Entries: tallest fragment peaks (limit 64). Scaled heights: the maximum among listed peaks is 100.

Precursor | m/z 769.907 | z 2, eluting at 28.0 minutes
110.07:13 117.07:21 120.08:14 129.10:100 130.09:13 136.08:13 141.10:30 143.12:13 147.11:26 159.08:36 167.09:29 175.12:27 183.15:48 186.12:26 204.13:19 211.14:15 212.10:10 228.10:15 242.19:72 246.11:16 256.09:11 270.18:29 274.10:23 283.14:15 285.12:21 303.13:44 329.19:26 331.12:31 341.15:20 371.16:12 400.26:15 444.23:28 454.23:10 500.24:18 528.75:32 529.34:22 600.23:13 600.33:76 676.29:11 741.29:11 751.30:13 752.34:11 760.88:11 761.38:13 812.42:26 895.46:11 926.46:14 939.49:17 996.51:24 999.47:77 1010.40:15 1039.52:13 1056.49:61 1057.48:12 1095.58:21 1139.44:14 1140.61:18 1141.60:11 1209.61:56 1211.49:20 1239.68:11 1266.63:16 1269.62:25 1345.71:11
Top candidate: K[Carbamidomethyl]NVTLNPDPNEIK (0.75) or [Carbamidomethyl]-KNVTLNPDPNEIK (0.05) or another sequence or form (0.20)
Too few site-determining ions to place the modification firmly.
Measured neutral mass: 1537.799 Da
Fragment matches (top candidate): 129.10 y1-H2O, 130.09 y1-NH3, 147.11 y1, 242.19 y2-H2O, 283.14 b2-NH3, 600.33 y5, 812.42 y7, 926.46 y8, 939.49 b8, 1140.61 y10, 1239.68 y11

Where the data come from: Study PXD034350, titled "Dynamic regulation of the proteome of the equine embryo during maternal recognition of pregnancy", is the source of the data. The sample material stems from Equus caballus. Recorded for this sample: material: embryo (conceptus). The protease used was trypsin. Spectra were acquired by HCD fragmentation; the instrument was Q Exactive HF.